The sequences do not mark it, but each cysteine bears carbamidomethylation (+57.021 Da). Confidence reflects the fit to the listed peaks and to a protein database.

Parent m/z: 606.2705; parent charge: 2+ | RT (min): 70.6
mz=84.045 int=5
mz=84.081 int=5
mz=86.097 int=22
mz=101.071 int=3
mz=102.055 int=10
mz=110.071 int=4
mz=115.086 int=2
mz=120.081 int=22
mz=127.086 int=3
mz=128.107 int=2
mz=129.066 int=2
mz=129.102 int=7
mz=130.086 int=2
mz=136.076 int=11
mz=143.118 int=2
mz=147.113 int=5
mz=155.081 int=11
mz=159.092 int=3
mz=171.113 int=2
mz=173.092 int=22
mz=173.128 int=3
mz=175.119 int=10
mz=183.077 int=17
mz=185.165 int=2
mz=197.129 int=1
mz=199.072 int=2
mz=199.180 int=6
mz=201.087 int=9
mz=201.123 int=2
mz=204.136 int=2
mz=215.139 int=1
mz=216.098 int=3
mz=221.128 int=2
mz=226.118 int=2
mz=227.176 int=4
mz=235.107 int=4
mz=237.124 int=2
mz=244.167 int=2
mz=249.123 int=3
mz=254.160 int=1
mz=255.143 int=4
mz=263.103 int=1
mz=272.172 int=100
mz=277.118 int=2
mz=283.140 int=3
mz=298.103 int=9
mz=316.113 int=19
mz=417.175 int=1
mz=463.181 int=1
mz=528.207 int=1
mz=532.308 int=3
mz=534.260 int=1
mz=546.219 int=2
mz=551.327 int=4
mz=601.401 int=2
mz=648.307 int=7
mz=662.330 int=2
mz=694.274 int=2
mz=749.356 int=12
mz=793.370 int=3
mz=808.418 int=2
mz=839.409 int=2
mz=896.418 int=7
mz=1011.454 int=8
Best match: [Acetyl]-SADFTNFDPR (0.85); alternatively none of these (0.15)
Precursor mass error: +0.8 ppm | Matched intensity: 65% | Bonds covered: 7 of 9 | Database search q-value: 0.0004 | Protein match: Carbonic anhydrase 2 (CA2, P00918) | Residues: 172-181 | Organism: Homo sapiens | Neutral mass: 1210.526 Da
Interpreted peaks: y2 at 272.172, immonium F at 120.081, a2 at 173.092, b3 at 316.113, b2-H2O at 183.077, y6 at 749.356, y1 at 175.119, a1 at 102.055, b2 at 201.087, b3-H2O at 298.103, y8 at 1011.454, y5 at 648.307, y7 at 896.418, internal DF-CO at 235.107, y2-NH3 at 255.143, internal FT at 249.123, internal TN at 216.098, b5-H2O at 546.219, internal FT-CO at 221.128, b4 at 463.181, y4 at 534.260, internal DF at 263.103, y2-H2O at 254.160

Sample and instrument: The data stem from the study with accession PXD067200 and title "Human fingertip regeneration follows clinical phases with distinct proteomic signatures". This sample is of Homo sapiens origin. Conditions of this sample: material: wound fluid; clinical group: fingertip amputation wound; treatment: silicone finger cap. Proteins were proteolysed with trypsin. Acquisition instrument: Q Exactive HF.